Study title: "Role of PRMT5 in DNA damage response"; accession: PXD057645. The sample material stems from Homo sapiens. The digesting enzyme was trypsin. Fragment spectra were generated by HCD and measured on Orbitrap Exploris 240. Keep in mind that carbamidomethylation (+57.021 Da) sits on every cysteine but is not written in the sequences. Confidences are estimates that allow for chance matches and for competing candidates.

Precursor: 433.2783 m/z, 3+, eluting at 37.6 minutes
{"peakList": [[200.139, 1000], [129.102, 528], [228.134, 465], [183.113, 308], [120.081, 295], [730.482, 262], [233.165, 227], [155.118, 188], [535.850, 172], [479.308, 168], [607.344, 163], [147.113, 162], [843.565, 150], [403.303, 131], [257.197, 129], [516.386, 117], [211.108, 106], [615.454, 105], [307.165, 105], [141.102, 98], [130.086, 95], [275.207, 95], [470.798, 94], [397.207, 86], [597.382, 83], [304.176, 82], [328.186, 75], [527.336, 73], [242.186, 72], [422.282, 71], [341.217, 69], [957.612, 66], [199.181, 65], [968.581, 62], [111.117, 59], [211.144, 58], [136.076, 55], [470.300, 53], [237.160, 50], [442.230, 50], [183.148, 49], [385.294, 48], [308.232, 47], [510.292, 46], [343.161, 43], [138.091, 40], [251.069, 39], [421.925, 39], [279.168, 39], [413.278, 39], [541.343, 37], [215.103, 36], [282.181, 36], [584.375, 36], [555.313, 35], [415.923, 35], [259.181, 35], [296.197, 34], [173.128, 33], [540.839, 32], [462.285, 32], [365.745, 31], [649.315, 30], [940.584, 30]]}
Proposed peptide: NLLNLDVIKKK, confident
Modified residues: none
Elemental formula: C59H108N16O16
Error: +0.1 ppm
Bonds covered: 9 of 10
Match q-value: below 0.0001
Protein: WD repeat-containing protein 36 (WDR36, Q8NI36)
Position in protein: 708-718
Organism: Homo sapiens
Ions assigned:
ion	m/z
y(1)-H2O	129.102
y(1)-NH3	130.086
y(1)	147.113
a(2)	200.139
b(2)-NH3	211.108
DV internal	215.103
b(2)	228.134
IK internal	242.186
y(2)-H2O	257.197
y(2)	275.207
y(5)^2	308.232
LDV internal	328.186
b(3)	341.217
NLD internal	343.161
y(6)^2	365.745
y(3)-H2O	385.294
y(3)	403.303
y(7)-H2O^2	413.278
y(7)^2	422.282
NLDV internal	442.230
y(8)-H2O^2	470.300
y(8)-NH3^2	470.798
y(8)^2	479.308
y(4)	516.386
y(9)-NH3^2	527.336
y(9)^2	535.850
y(5)	615.454
y(6)	730.482
y(7)	843.565
y(8)-NH3	940.584
y(8)	957.612